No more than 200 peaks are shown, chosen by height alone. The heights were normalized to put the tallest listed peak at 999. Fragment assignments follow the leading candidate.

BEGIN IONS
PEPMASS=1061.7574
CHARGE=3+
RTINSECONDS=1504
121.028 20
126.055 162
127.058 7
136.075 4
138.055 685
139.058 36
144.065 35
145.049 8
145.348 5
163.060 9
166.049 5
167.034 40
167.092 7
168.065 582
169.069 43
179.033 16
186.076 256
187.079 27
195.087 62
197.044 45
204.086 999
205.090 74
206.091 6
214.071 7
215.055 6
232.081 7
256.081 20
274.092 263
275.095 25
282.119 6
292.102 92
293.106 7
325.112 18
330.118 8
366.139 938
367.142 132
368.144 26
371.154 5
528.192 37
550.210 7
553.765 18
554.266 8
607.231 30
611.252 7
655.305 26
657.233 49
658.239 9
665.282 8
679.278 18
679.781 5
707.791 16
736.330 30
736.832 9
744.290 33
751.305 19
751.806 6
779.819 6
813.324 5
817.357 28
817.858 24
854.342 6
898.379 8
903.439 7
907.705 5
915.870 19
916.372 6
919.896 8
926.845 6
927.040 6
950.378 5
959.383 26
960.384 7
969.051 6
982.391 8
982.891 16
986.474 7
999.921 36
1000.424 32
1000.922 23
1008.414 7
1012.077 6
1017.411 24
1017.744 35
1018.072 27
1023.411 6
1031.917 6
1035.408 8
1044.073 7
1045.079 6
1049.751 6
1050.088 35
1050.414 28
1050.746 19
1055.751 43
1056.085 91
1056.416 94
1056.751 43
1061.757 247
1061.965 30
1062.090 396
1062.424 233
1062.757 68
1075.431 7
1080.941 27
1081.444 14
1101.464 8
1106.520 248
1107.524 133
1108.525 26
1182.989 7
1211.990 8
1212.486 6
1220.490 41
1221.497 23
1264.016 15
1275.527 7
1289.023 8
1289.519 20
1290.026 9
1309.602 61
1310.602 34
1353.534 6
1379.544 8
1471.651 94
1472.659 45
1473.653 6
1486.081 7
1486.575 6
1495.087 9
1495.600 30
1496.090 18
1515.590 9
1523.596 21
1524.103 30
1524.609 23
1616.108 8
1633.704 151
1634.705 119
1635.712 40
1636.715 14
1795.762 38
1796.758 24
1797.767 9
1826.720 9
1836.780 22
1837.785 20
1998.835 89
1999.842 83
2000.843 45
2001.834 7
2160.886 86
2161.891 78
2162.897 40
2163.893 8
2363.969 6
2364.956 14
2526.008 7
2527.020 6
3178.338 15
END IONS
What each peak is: 136.075 = imm Y, 167.092 = a(2), 195.087 = b(2), 282.119 = b(3), 550.210 = y(6), 607.231 = y(7), 611.252 = b(7), 679.278 = b(14)²⁺, 679.781 = b(14)²⁺ iso1, 707.791 = b(15)²⁺, 744.290 = y(8), 751.305 = b(16)²⁺, 751.806 = b(16)²⁺ iso1, 779.819 = b(17)²⁺, 813.324 = y(17)²⁺, 854.342 = b(10)-H2O, 915.870 = b(20)²⁺, 916.372 = b(20)²⁺ iso1, 950.378 = b(21)-H2O²⁺, 959.383 = y(10), 960.384 = y(10) iso1, 982.391 = y(21)²⁺, 982.891 = y(21)²⁺ iso1, 1035.408 = b(11), 1055.751 = prec-H2O³⁺, 1056.085 = prec-NH3³⁺, 1056.416 = prec-NH3³⁺ iso1, 1056.751 = prec-NH3³⁺ iso2, 1061.757 = prec³⁺, 1062.090 = prec³⁺ iso1, 1062.424 = prec³⁺ iso2, 1062.757 = prec³⁺ iso3, 1220.490 = b(13), 1221.497 = b(13) iso1, 1289.023 = b(27)²⁺, 1289.519 = b(27)²⁺ iso1, 1290.026 = b(27)²⁺ iso2, 1353.534 = y(14), 1379.544 = y(29)²⁺, 1486.081 = y(32)-H2O²⁺, 1486.575 = y(32)-H2O²⁺ iso1, 1495.087 = y(32)²⁺, 1495.600 = y(32)²⁺ iso1, 1496.090 = y(32)²⁺ iso2, 1523.596 = y(33)²⁺, 1524.103 = y(33)²⁺ iso1, 1524.609 = y(33)²⁺ iso2, 1826.720 = y(20)
Top hit: HGSGSGQSSSYGQHGSGSGQSSGYSQHGSGSGQD - 90%
Modifications: none
Mass error: -1.2 ppm
Share of listed intensity explained: 21%
Cleavages seen: 16 of 33
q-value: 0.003
Protein match: Hornerin (HRNR, Q86YZ3)
Protein positions: 2775-2808
Protein's organism: Homo sapiens
Termini: one end was not made by the enzyme

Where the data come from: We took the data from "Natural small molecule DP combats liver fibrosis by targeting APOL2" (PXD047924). Origin (species): Homo sapiens. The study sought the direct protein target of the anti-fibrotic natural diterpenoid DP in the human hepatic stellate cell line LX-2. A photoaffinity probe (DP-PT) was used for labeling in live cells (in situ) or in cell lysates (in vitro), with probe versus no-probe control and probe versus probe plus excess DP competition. The sample: strain: LX-2; material: hepatic stellate cell lysate (in vitro labeling); comparison: 10 µM DP-PT probe versus 10 µM DP-PT probe plus 50 µM DP. Enzyme used for proteolysis: trypsin. Fragment spectra were generated by HCD and measured on Q Exactive.